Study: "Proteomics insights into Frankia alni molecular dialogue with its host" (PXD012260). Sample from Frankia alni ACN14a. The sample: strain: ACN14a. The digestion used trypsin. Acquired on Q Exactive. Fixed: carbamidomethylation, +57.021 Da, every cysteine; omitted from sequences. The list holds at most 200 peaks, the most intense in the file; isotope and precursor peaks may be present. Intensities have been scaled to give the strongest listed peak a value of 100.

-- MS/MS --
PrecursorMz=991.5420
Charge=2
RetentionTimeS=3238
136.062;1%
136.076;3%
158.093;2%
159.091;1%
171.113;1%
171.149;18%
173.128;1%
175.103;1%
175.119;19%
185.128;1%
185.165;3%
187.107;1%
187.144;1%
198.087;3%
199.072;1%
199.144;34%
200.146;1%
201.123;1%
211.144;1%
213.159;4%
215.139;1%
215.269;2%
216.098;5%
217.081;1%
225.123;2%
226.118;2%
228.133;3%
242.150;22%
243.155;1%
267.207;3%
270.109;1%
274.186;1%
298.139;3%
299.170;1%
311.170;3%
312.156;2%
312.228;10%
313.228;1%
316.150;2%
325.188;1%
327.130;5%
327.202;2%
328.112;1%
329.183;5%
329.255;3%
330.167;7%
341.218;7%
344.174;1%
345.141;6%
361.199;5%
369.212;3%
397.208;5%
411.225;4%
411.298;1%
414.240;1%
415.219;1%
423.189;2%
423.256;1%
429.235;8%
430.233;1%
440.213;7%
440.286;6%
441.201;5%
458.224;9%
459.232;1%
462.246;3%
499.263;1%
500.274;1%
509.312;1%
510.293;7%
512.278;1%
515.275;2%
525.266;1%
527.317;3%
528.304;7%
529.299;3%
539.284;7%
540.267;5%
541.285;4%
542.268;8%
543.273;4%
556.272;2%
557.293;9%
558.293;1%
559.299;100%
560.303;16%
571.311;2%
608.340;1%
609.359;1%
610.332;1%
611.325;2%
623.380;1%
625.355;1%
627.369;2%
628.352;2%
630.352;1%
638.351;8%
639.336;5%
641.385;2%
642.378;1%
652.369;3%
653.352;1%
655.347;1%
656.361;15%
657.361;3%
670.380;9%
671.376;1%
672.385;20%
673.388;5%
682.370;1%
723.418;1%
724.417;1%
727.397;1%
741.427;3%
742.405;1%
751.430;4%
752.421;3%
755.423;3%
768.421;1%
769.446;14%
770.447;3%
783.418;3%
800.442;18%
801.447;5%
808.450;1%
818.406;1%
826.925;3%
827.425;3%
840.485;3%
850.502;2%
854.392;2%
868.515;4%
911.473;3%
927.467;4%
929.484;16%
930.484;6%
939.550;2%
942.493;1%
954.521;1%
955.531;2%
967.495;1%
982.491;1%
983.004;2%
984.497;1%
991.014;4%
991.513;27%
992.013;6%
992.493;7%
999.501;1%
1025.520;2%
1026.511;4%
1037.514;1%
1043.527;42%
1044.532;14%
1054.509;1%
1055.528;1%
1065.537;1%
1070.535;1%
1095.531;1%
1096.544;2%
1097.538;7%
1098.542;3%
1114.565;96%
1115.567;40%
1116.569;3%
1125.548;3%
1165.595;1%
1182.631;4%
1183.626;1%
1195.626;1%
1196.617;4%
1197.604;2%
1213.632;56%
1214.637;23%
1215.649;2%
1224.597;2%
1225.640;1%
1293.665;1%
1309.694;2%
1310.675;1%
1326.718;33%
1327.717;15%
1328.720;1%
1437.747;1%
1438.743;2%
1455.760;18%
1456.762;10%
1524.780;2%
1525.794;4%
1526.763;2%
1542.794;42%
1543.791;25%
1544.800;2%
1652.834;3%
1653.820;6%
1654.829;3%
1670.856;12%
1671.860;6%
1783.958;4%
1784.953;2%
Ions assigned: 158.09 is y1-NH3, 159.09 is imm(W), 171.11 is int. VA, 171.15 is a2, 175.12 is y1, 185.17 is int. VI-CO, 198.09 is int. QS-H2O, 199.07 is int. SE-H2O, 199.14 is b2, 200.15 is b2 13C, 211.14 is int. LP, 213.16 is int. VI, 216.10 is int. QS, 217.08 is int. SE, 242.15 is int. IQ, 243.16 is int. IQ 13C, 311.17 is int. IQS-H2O, 312.16 is int. SEL-H2O, 312.23 is b3, 313.23 is b3 13C, 327.13 is int. QSE-H2O, 329.18 is int. IQS, 330.17 is int. SEL, 341.22 is int. VIQ, 344.17 is y2-NH3, 345.14 is int. QSE, 361.20 is y2, 423.26 is b4-NH3, 429.24 is int. SELV, 440.29 is b4, 458.22 is int. IQSE, 462.25 is y3, 509.31 is b5-H2O, 510.29 is b5-NH3, 527.32 is b5, 541.29 is y4-H2O, 542.27 is y4-NH3, 543.27 is y4-NH3 13C, 559.30 is y4, 560.30 is y4 13C, 638.35 is b6-H2O, 639.34 is b6-NH3, 656.36 is b6, 657.36 is b6 13C, 672.39 is y5, 673.39 is y5 13C, 751.43 is b7-H2O, 752.42 is b7-NH3, 769.45 is b7, 770.45 is b7 13C, 783.42 is y6-NH3, 800.44 is y6, 801.45 is y6 13C, 826.93 is y14-H2O^2, 827.43 is y14-H2O^2 13C, 850.50 is b8-H2O, 868.52 is b8, 911.47 is y7-H2O, 929.48 is y7, 930.48 is y7 13C, 939.55 is b9, 1025.52 is y8-H2O, 1043.53 is y8, 1044.53 is y8 13C, 1096.54 is y9-H2O, 1097.54 is y9-NH3, 1098.54 is y9-NH3 13C, 1114.57 is y9, 1115.57 is y9 13C, 1116.57 is y9 13C2, 1182.63 is b11, 1183.63 is b11 13C, 1195.63 is y10-H2O, 1196.62 is y10-NH3, 1213.63 is y10, 1214.64 is y10 13C, 1215.65 is y10 13C2, 1293.67 is b12-NH3, 1309.69 is y11-NH3, 1326.72 is y11, 1327.72 is y11 13C, 1328.72 is y11 13C2, 1437.75 is y12-H2O, 1438.74 is y12-NH3, 1455.76 is y12, 1456.76 is y12 13C, 1524.78 is y13-H2O, 1542.79 is y13, 1543.79 is y13 13C, 1544.80 is y13 13C2, 1652.83 is y14-H2O, 1653.82 is y14-NH3, 1654.83 is y14-NH3 13C, 1670.86 is y14, 1671.86 is y14 13C
Peptide matches: {"VVIQSELVANEQLPTWR": "99%"}
Mods: none
Formula: C89H144N24O27
Calculated mass: 1981.0633 Da
Precursor error: +3.1 ppm
Explained intensity: 79%
Bonds covered: 15 of 16
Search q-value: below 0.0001
From protein: Glycosyl transferase (FRAAL6633, Q0RBD0)
Residues: 166-182
Organism: Frankia alni
Order not fixed by the main ion series: none